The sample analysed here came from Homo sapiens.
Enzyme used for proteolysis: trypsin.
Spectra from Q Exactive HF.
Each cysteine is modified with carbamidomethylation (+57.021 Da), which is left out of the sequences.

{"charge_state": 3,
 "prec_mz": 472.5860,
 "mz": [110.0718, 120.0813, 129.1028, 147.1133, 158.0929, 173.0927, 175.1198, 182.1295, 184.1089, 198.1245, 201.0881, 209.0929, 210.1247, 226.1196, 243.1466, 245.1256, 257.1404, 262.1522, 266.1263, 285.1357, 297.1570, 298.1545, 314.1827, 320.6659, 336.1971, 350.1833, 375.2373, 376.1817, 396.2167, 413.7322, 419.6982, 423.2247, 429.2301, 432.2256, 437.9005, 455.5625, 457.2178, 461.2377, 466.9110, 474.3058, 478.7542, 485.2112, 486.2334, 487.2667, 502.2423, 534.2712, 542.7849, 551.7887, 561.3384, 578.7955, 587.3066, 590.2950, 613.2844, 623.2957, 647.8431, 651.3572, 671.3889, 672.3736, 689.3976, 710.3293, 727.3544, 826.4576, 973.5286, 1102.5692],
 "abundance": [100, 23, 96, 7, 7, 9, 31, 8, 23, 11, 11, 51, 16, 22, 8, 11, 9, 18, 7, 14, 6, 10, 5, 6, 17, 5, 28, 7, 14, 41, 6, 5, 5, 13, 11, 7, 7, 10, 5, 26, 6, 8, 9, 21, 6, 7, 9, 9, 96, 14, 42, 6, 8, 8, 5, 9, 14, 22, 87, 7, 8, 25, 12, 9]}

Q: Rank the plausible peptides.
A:
#1 NKAEFHQSVISR	0.99

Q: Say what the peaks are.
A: 175.1198 y1 | 262.1522 y2 | 375.2373 y3 | 474.3058 y4 | 561.3384 y5 | 689.3976 y6 | 826.4576 y7 | 413.7322 y7 2+ | 973.5286 y8 | 487.2667 y8 2+ | 1102.5692 y9 | 551.7887 y9 2+ | 587.3066 y10 2+ | 651.3572 y11 2+ | 243.1466 b2 | 314.1827 b3 | 590.2950 b5 | 727.3544 b6 | 158.0929 y1-NH3 | 245.1256 y2-NH3 | 671.3889 y6-H2O | 672.3736 y6-NH3 | 336.1971 y6-H2O 2+ | 478.7542 y8-NH3 2+ | 542.7849 y9-H2O 2+ | 578.7955 y10-NH3 2+ | 226.1196 b2-NH3 | 297.1570 b3-NH3 | 710.3293 b6-NH3 | 419.6982 b7-NH3 2+ | 466.9110 prec-NH3 3+ | 173.0927 internal AE-CO | 201.0881 internal AE | 257.1404 internal FH-CO | 266.1263 internal HQ | 285.1357 internal FH | 110.0718 imm H | 120.0813 imm F

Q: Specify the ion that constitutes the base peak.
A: The peak at m/z 110.0718 is assigned to imm H, which represents the immonium ion of histidine.